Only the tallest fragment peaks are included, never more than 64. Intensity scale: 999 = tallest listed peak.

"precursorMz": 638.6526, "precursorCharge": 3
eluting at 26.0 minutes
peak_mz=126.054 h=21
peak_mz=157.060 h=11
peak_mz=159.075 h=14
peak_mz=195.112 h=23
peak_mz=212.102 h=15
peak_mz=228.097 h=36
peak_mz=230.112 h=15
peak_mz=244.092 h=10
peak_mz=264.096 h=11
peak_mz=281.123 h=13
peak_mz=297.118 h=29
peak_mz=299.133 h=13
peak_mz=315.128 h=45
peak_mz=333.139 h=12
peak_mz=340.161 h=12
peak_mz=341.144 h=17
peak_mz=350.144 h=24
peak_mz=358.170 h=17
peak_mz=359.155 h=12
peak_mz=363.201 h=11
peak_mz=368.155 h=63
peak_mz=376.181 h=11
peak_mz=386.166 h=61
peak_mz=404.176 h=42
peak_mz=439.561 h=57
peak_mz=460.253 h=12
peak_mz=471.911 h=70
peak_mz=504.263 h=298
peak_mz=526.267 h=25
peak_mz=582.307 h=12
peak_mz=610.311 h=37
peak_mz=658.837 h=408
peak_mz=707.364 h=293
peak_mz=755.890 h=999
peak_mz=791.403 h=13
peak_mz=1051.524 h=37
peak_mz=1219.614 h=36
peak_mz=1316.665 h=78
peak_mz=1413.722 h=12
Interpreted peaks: y5 at 582.307; y10 at 1051.524; y10(2+) at 526.267; y12 at 1219.614; y12(2+) at 610.311; y13 at 1316.665; y13(2+) at 658.837; y14 at 1413.722; y14(2+) at 707.364; y15(2+) at 755.890; y16(2+) at 791.403; b2 at 159.075; b4 at 333.139; b5 at 404.176; b3-H2O at 228.097; b4-H2O at 315.128; b5-H2O at 386.166; a5 at 376.181; internal-PP at 195.112; internal-APPP at 363.201; internal-PPPPA at 460.253
Shortlist:
1) ASSSAPPPPAPTAAEQHAAR - 90%
PTMs: none; Formula: C81H128N26O28; Monoisotopic mass: 1912.9391 Da; Error: -1.7 ppm; Explained intensity: 76%; Bond coverage: 8 of 19; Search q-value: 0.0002; Measured neutral mass: 1912.936 Da; Peptide ends: one end was not made by the enzyme; Residues whose order the peaks leave open: A1-S2, P9-A10, P11-E15, Q16-R20

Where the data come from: The study's record names Yarrowia lipolytica and Rhodotorula toruloides. Conditions of this sample: strain: IFO0880; material: cells; method: label-free data-dependent acquisition, Orbitrap Fusion Lumos. Enzymatic digestion was performed using trypsin. Fragmentation was done with HCD.